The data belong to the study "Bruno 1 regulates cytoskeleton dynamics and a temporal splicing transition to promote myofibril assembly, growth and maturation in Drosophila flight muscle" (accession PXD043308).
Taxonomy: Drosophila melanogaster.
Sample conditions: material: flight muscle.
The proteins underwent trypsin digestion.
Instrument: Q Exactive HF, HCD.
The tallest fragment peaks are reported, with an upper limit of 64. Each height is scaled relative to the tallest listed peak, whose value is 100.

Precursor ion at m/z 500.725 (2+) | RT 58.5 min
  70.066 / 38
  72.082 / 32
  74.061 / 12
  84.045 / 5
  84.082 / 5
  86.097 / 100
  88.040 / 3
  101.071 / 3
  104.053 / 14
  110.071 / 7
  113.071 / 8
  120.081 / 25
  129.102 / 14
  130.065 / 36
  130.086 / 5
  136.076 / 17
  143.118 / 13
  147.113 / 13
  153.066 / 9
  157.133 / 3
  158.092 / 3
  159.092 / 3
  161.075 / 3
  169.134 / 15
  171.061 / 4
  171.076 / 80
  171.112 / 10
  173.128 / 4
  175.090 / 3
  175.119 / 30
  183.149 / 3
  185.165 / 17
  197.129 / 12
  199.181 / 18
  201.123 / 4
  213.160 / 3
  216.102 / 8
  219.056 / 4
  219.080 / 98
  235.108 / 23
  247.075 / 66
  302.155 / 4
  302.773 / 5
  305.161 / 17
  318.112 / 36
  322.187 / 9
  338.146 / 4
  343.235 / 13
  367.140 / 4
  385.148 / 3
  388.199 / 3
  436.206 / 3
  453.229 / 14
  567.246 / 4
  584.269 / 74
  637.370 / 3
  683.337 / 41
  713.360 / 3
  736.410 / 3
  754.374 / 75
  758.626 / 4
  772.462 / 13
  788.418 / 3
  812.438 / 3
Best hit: DMAVMMFR
Posterior probability: 0.99
Other contenders: none found
Modified residues: none | Matched intensity: 51% | Bond coverage: 6 of 7 | From protein: Heat shock protein 83 (Gp93, Q9VAY2) | Residues: 709-716 | Protein's organism: Drosophila melanogaster | Order not shown by the fragments: D1-M2
Fragment ions:
* 175.119 = y1
* 322.187 = y2
* 453.229 = y3
* 584.269 = y4
* 683.337 = y5
* 754.374 = y6
* 247.075 = b2
* 318.112 = b3
* 158.092 = y1-NH3
* 305.161 = y2-NH3
* 436.206 = y3-NH3
* 567.246 = y4-NH3
* 88.040 = a1
* 219.080 = a2
* 143.118 = internal-AV-CO
* 171.112 = internal-AV
* 302.155 = internal-MAV
* 72.082 = immonium V
* 104.053 = immonium M
* 120.081 = immonium F